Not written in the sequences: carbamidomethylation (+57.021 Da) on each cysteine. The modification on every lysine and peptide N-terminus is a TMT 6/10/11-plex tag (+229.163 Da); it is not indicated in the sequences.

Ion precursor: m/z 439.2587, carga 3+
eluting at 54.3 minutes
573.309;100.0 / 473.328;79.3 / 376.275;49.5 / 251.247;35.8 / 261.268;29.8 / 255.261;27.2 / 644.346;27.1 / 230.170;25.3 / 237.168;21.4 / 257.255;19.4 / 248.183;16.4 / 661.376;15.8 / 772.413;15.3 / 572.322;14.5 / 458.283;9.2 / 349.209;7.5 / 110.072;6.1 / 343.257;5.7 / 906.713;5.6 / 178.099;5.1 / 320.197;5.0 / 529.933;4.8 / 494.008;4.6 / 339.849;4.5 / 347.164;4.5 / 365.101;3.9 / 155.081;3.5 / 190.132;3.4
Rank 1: LN(+0.98)DAQAPK
Probability: 0.99
Alternatives: none in contention
Chemical formula: C52[13C]8H100N12[15N]2O18
Bonds covered: 7 of 7
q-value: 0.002
Protein match: Immunoglobulin G-binding protein A (spa, P38507)
Order not shown by the fragments: none
Peak assignments: [(230.17, "whole tag"), (237.17, "y2^2"), (343.26, "b1"), (376.28, "y1"), (458.28, "b2"), (473.33, "y2"), (573.31, "b3"), (644.35, "b4"), (772.41, "b5")]

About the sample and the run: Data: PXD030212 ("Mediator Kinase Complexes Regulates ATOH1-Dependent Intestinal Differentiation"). Organism: Mus musculus. The study asks how the Mediator kinases CDK8 and CDK19 control intestinal secretory cell differentiation. Mouse small intestinal organoids lacking both kinases were compared with wild-type organoids by phospho-proteomics, and Mediator and SWI/SNF interactors were identified by immunoprecipitation (MED1, MED12, ARID1A, IgG controls). The one deposited run is a TMT-multiplexed mix of conditions. Organoids lysed in NTEN buffer with protease/phosphatase inhibitors; immunoprecipitation with MED1, MED12, ARID1A or IgG on Protein A/G Dynabeads; TMT isobaric labelling; MS2 acquisition on Orbitrap Exploris 480. Sample details: material: small intestinal organoids. Protease: trypsin. The spectra were recorded on Orbitrap Exploris 480.